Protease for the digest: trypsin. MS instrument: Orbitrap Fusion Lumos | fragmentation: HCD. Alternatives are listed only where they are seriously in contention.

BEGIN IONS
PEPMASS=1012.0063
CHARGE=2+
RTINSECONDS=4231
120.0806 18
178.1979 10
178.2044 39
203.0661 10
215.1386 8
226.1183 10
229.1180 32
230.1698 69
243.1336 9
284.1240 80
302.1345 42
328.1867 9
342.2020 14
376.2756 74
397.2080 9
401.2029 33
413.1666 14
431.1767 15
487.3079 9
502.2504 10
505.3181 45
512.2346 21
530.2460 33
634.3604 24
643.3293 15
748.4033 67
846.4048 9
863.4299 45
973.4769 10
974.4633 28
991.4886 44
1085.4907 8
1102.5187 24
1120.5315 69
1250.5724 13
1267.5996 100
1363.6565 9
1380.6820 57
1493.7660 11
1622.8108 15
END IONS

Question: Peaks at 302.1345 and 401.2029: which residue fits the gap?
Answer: The spacing comes out at 99.0684. That corresponds to valine (V), residue mass 99.0684.

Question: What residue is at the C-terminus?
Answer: Lysine, K.

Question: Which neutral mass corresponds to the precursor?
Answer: The value is 2021.998 Da, the product of (m/z − 1.00728) and 2.

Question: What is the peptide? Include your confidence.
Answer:
- DSVVEILFEQDNEEK(+229.16), 99%

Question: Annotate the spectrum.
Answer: imm(F) at 120.0806 | b2 at 203.0661 | internal EI-CO at 215.1386 | internal VE at 229.1180 | intact tag at 230.1698 | internal EI at 243.1336 | b3-H2O at 284.1240 | b3 at 302.1345 | internal VVE at 328.1867 | internal VEI at 342.2020 | y1 at 376.2756 | b4 at 401.2029 | y2-H2O at 487.3079 | a5 at 502.2504 | y2 at 505.3181 | b5-H2O at 512.2346 | b5 at 530.2460 | y3 at 634.3604 | b6 at 643.3293 | y4 at 748.4033 | y5-NH3 at 846.4048 | y5 at 863.4299 | y6-H2O at 973.4769 | y6-NH3 at 974.4633 | y6 at 991.4886 | y7-H2O at 1102.5187 | y7 at 1120.5315 | y8-NH3 at 1250.5724 | y8 at 1267.5996 | y9-NH3 at 1363.6565 | y9 at 1380.6820 | y10 at 1493.7660 | y11 at 1622.8108

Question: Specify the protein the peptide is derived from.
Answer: Actin-related protein 10 (Actr10, Q9QZB7), residues 264 to 278.

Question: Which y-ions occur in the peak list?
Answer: y1, y2, y3, y4, y5, y6, y7, y8, y9, y10 and y11.